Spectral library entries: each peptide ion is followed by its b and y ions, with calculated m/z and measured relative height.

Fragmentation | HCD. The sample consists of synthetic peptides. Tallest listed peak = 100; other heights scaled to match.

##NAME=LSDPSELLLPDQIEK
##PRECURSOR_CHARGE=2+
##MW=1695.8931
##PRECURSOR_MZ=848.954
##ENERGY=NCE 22
 Product m/z    Intensity        label
--------------------------------------
     147.113            4           y1
     201.123            3           b2
     316.150            2           b3
     413.203            1           b4
     500.235            3           b5
     629.278            5           b6
     632.325            1           y5
     642.856            3        y11++
     691.382           13        y12++
     729.378           34           y6
     742.362            8           b7
     748.896            3        y13++
     792.412          100        y14++
     842.462           12           y7
     855.446           14           b8
     955.546            9           y8
     968.530           10           b9
    1068.630            4           y9
    1381.757            2          y12

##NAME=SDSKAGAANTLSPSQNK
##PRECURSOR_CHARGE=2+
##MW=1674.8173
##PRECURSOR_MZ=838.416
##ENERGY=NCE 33
 Product m/z    Intensity        label
--------------------------------------
     147.113            5           y1
     203.066            8           b2
     261.156           19           y2
     290.098            6           b3
     476.246           10           y4
     489.230           25           b5
     546.252            7           b6
     573.299          100           y5
     617.289            6           b7
     660.331           50           y6
     688.326            6           b8
     737.386            8        y15++
     773.415           12           y7
     802.369            5           b9
     874.463           16           y8
     988.506           18           y9
    1016.501            6          b11
    1059.543           17          y10
    1103.533            7          b12
    1130.580           10          y11
    1187.601           37          y12
    1258.639           27          y13

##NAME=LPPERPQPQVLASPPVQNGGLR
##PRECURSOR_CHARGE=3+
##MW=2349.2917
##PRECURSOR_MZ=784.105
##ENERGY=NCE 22
 Product m/z    Intensity        label
--------------------------------------
     211.144           10           b2
     469.264          100         y9++
     512.780           12        y10++
     522.285            7         b9++
     571.819           35        b10++
     628.362           28        b11++
     663.880           47        b12++
     707.396           53        b13++
     818.452            7           b7
     840.469           11           y8
     937.521           86           y9
    1024.553           36          y10
    1070.585           64        y20++
    1095.591           28          y11
    1208.675            6          y12
    1326.753            7          b12
    1413.785           21          b13

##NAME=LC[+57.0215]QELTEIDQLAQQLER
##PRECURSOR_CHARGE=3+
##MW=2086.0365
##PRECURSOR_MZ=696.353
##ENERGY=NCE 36
 Product m/z    Intensity        label
--------------------------------------
     175.119           35           y1
     274.122           16           b2
     304.162           14           y2
     402.181            4           b3
     417.246           18           y3
     531.223           24           b4
     545.304           24           y4
     644.307           12           b5
     673.363           40           y5
     744.400          100           y6
     857.484           30           y7
     874.398           12           b7
     985.543           15           y8
     987.482            3           b8
     987.483            3        y16++
    1100.569           18           y9
    1213.654            4          y10
    1443.744            3          y12

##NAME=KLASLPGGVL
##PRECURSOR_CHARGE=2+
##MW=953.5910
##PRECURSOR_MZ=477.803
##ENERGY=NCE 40
 Product m/z    Intensity        label
--------------------------------------
     132.102          100           y1
     231.170            9           y2
     242.186            4           b2
     305.700            4         b6++
     313.223           10           b3
     334.211            4         b7++
     362.721            2         b8++
     400.255            5           b4
     442.266           12           y5
     513.340           60           b5
     667.414            5           b7
     724.435           46           b8
     823.504           10           b9

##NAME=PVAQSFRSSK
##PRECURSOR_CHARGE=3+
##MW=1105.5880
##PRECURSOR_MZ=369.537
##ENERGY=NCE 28
 Product m/z    Intensity        label
--------------------------------------
     147.113            7           y1
     197.128           18           b2
     234.145            2           y2
     268.166            4           b3
     312.677            1         y5++
     321.177            3           y3
     356.193            5         y6++
     393.716            2         b7++
     396.224            2           b4
     420.222           19         y7++
     437.233            2         b8++
     455.741          100         y8++
     477.278            3           y4
     480.749            3         b9++
     483.256            1           b5
     505.275           56         y9++
     624.346            7           y5
     711.378           45           y6
     839.437           12           y7
     910.474            7           y8

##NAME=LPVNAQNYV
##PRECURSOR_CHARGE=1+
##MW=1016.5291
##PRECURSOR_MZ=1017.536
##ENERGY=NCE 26
 Product m/z    Intensity        label
--------------------------------------
     211.144            7           b2
     310.213           10           b3
     395.193            8           y3
     424.255           47           b4
     495.293           68           b5
     523.251           16           y4
     594.288            9           y5
     623.351           84           b6
     708.331           21           y6
     737.394           67           b7
     900.457          100           b8
     904.452           35           y8

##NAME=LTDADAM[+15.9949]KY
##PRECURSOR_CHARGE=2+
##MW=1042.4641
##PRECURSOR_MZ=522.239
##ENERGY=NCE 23
 Product m/z    Intensity        label
--------------------------------------
     182.081           10           y1
     215.139           77           b2
     310.176            9           y2
     330.166           13           b3
     357.660            1         y6++
     401.203            8           b4
     415.173            3         y7++
     431.702            5         b8++
     457.212            6           y3
     465.697           13         y8++
     516.230            7           b5
     528.249           13           y4
     587.267            2           b6
     643.276           20           y5
     714.313           19           y6
     734.303            4           b7
     829.340          100           y7
     862.398            5           b8
     930.387           34           y8

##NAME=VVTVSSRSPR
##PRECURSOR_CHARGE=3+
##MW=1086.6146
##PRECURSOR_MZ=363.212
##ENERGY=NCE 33
 Product m/z    Intensity        label
--------------------------------------
     175.119           15           y1
     199.144            8           b2
     272.172            5           y2
     301.672            2         y5++
     345.188            8         y6++
     359.204            4           y3
     394.722           11         y7++
     408.732            1         b8++
     445.246          100         y8++
     494.780           35         y9++
     602.337            1           y5
     689.369            5           y6
     788.437            1           y7

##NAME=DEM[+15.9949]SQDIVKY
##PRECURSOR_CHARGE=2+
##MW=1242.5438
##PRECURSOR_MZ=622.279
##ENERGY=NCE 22
 Product m/z    Intensity        label
--------------------------------------
     182.081           24           y1
     245.077           22           b2
     310.176          100           y2
     392.112           20           b3
     409.245           27           y3
     479.144            5           b4
     500.244           26         y8++
     522.329            7           y4
     531.742            9         b9++
     564.766            5         y9++
     607.203            8           b5
     637.356           15           y5
     722.230           16           b6
     765.414            9           y6
     835.314           31           b7
     852.446           45           y7
     934.382           62           b8
     999.482           30           y8
    1062.477            9           b9

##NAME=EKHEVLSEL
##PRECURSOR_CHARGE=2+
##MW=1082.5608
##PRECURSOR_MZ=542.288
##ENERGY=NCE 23
 Product m/z    Intensity        label
--------------------------------------
     132.102           26           y1
     258.145            5           b2
     261.145           14           y2
     312.161            3         b5++
     348.177           26           y3
     395.204            3           b3
     412.219            4         b7++
     461.261           12           y4
     476.740          100         b8++
     477.766            6         y8++
     560.329            7           y5
     623.315           21           b5
     736.399           43           b6
     823.431           28           b7
     826.430           11           y7
     952.473           32           b8